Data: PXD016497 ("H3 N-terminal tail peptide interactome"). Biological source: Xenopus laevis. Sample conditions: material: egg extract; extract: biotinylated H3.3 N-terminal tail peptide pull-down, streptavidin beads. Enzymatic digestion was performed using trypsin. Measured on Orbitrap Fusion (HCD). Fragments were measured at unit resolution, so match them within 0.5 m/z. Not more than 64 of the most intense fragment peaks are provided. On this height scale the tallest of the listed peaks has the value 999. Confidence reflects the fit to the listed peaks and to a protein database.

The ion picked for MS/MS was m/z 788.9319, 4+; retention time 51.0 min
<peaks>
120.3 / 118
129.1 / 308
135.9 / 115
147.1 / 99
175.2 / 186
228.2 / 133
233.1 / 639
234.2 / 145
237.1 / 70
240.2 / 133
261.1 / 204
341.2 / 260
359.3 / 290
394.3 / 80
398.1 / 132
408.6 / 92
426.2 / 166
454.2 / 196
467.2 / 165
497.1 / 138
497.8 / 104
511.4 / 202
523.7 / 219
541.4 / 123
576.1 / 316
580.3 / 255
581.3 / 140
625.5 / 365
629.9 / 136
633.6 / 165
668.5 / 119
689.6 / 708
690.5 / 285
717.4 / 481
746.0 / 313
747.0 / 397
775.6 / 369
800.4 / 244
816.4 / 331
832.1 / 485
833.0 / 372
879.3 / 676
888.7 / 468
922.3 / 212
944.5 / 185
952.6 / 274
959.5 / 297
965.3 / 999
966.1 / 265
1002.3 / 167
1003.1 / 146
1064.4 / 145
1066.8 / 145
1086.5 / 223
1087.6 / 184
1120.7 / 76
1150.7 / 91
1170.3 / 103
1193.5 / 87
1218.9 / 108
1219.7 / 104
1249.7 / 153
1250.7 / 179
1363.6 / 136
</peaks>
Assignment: FIEKPRHIEVQILGDKYGNVVHLYER
Reliability: 0.99
Mods: none; Formula: C145H226N40O39; Precursor mass error: +1.7 ppm; Explained intensity: 56%; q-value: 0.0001
Labelled peaks:
965.3  y(24)+++
689.6  b(11)++ or y(11)++
233.1  a(2)
832.1  y(14)++
717.4  y(5)
888.7  y(15)++ or b(15)++
747.0  b(19)+++ or y(12)++
775.6  y(13)++
625.5  b(10)++ or y(10)++
816.4  y(6)
576.1  b(9)++
746.0  b(12)++
359.3  y(5)++
952.6  y(16)++ or b(16)++
580.3  y(4)
1086.5  y(9)
261.1  b(2)
175.2  y(1)
1087.6  y(9) isotope
1002.3  y(17)++
467.2  y(3)
1249.7  y(10) or b(10)
1066.8  y(18)++
668.5  y(17)+++
135.9  imm Y
1218.9  b(21)++
1150.7  b(9)